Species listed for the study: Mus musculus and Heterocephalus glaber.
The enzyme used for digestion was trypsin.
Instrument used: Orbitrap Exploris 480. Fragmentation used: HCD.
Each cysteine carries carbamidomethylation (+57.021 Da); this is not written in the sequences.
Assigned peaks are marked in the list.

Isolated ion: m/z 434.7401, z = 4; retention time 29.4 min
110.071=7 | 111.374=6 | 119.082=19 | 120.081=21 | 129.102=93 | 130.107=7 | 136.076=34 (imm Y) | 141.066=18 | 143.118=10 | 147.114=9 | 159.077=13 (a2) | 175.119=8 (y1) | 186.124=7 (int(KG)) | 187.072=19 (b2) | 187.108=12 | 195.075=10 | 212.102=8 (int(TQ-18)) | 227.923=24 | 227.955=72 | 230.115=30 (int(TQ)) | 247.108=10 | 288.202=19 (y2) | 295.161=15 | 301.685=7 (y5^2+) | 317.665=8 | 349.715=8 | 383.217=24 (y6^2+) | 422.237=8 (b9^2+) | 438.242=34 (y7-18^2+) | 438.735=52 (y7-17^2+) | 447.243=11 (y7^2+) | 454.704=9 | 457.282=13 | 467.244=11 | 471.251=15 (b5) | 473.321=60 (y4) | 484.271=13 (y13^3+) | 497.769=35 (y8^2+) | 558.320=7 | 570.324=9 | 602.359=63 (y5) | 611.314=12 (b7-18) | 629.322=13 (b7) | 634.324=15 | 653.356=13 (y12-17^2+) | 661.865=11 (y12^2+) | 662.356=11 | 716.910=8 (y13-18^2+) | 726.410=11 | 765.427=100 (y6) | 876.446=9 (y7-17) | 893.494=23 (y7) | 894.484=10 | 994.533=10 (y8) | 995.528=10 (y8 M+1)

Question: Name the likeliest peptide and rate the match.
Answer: ADVKGGTLTQYEGKLR (0.99)

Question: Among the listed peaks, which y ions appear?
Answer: y1, y2, y4, y5, y6, y7, y8, y12 and y13.